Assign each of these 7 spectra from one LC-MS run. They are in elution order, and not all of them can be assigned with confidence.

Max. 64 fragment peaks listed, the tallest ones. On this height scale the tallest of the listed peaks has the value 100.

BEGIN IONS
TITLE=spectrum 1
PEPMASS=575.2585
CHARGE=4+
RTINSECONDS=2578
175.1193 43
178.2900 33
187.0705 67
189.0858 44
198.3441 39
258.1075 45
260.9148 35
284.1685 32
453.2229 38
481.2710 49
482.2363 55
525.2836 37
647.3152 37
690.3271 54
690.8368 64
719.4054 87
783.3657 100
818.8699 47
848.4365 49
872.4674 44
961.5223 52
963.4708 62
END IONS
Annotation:
284.1685 y(2)+
963.4708 y(8)+
482.2363 y(8)++
690.3271 y(12)++
783.3657 y(14)++
818.8699 y(15)++
258.1075 internal AGE
Leading candidate: SDTTAGEAGESSELHQVDAEHK
Certainty: low, 60%

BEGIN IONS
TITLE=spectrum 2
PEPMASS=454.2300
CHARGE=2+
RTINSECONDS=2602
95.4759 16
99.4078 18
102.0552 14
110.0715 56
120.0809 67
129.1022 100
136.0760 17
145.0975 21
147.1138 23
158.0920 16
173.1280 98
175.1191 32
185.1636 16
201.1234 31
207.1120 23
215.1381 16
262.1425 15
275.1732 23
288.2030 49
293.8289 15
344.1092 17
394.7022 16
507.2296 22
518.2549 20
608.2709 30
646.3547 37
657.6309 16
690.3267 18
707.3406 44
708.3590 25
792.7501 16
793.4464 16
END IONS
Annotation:
147.1138 y(1)+
262.1425 y(2)+
507.2296 y(4)+
608.2709 y(5)+
707.3406 y(6)+
201.1234 b(2)+
129.1022 y(1)-H2O+
173.1280 a(2)+
Leading candidate: SLVTNMDK
Certainty: high, 99%

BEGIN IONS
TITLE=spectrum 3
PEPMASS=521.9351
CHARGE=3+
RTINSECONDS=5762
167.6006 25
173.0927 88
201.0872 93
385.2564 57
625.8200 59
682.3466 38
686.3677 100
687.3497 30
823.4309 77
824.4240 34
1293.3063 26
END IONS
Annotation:
385.2564 y(3)+
686.3677 y(5)+
823.4309 y(6)+
625.8200 y(11)++
682.3466 y(12)++
201.0872 b(2)+
173.0927 a(2)+
Leading candidate: AELGEGALHWDLPR
Certainty: fairly high, 90%

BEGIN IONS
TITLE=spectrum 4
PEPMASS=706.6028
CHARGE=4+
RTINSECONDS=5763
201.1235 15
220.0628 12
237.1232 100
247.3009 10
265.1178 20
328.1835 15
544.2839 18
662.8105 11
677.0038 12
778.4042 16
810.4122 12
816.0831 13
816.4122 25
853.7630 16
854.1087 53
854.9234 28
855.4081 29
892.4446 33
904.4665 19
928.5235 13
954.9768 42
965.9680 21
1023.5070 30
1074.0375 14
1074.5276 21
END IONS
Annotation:
544.2839 y(5)+
854.9234 y(16)++
904.4665 y(17)++
954.9768 y(18)++
1023.5070 y(19)++
1074.0375 y(20)++
816.0831 y(23)+++
853.7630 y(24)+++
265.1178 b(2)+
778.4042 b(7)+
1074.5276 b(20)-NH3++
237.1232 a(2)+
201.1235 internal TV
816.4122 y(23)+++ isotope
Leading candidate: TYLDALTHTVPLRPAGAEEEDQSGPR
Certainty: fairly high, 90%

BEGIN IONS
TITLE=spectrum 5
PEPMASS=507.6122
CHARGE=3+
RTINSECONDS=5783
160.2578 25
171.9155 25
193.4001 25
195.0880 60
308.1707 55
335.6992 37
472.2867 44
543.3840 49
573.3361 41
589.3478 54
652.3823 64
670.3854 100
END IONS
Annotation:
472.2867 y(4)+
573.3361 y(5)+
670.3854 y(6)+
335.6992 y(6)++
195.0880 b(2)+
308.1707 b(3)+
589.3478 b(6)+
652.3823 y(6)-H2O+
Leading candidate: GHIPLAFDPTSIPR
Certainty: fairly high, 90%

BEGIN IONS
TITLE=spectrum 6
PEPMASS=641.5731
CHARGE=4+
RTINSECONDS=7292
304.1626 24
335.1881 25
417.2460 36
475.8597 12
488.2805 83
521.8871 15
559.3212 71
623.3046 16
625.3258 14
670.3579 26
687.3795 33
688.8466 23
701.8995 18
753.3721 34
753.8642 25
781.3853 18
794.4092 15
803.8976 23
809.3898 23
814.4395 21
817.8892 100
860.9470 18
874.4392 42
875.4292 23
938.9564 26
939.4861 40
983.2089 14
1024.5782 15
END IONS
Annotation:
304.1626 y(2)+
417.2460 y(3)+
488.2805 y(4)+
559.3212 y(5)+
687.3795 y(6)+
688.8466 b(12)++
753.3721 b(13)++
817.8892 b(14)++
874.4392 b(15)++
938.9564 b(16)++
670.3579 y(6)-NH3+
335.1881 y(6)-H2O++
Leading candidate: GQELGDRLEHLQEELEQAALER
Certainty: fairly high, 90%

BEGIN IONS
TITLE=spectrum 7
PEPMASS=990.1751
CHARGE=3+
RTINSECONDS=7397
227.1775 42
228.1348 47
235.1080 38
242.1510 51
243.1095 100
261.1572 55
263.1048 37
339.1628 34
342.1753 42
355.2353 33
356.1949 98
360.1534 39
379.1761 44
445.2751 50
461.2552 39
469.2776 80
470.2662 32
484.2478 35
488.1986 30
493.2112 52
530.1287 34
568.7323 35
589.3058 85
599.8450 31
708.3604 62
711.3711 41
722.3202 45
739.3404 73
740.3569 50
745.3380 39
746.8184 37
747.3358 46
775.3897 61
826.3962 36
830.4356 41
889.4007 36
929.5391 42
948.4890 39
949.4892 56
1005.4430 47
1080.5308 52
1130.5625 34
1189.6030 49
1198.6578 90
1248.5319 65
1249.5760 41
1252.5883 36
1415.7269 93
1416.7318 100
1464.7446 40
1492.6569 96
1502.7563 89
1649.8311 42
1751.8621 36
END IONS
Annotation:
261.1572 y(2)+
445.2751 y(4)+
929.5391 y(8)+
1189.6030 y(10)+
1415.7269 y(12)+
708.3604 y(12)++
1502.7563 y(13)+
1649.8311 y(14)+
949.4892 y(16)++
1080.5308 y(18)++
227.1775 b(2)+
355.2353 b(3)+
469.2776 b(4)+
356.1949 internal LQN
1416.7318 y(12)+ isotope
Leading candidate: ILQNIQVFDFTFSPEEMKQLDALNK
Certainty: high, 99%
Likely interfering peptide: SFVQNYPVVSIEDPFDQDDWGAWQK, charge 3, m/z 990.79; its peaks: b(2)+ 235.1080, y(3)+ 461.2552, b(6)+ 739.3404, y(6)+ 775.3897, y(8)+ 1005.4430, y(10)+ 1248.5319, y(12)+ 1492.6569

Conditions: The sample was obtained from Mus musculus. Enzyme: trypsin. Instrument: Orbitrap Exploris 480; fragmentation: HCD.